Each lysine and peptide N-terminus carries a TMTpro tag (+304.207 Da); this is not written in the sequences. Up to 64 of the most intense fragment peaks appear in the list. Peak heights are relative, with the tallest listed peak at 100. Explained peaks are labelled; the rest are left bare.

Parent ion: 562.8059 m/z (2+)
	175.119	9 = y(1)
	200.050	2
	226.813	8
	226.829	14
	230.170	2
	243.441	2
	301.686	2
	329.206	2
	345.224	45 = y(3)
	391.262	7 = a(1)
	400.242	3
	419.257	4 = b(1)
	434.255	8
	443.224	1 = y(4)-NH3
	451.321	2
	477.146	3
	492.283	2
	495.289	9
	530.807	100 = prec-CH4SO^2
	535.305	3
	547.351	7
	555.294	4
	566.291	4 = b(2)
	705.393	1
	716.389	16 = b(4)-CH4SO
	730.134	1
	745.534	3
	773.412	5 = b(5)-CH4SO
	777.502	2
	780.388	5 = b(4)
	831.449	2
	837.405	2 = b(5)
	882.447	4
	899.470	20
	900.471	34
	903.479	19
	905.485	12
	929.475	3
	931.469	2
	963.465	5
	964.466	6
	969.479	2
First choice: NM[Oxidation]VDGIR (prob. 95%)
Monoisotopic mass: 1123.5980 Da
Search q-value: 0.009
From protein: Putative N-acetylneuraminic acid synthetase (neuB, Q6MMF1)
Species: Bdellovibrio bacteriovorus
Order not fixed by the main ion series: V3-D4

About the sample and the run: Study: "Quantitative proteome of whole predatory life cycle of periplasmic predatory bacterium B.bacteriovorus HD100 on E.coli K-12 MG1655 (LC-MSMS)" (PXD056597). The sample was prepared from Bdellovibrio bacteriovorus HD100. Sample details: strain: HD100 and K-12 MG1655; material: cell pellet; genotype: wild type; medium: Ca/HEPES buffer. The enzyme used for digestion was trypsin. Acquisition instrument: Orbitrap Fusion Lumos.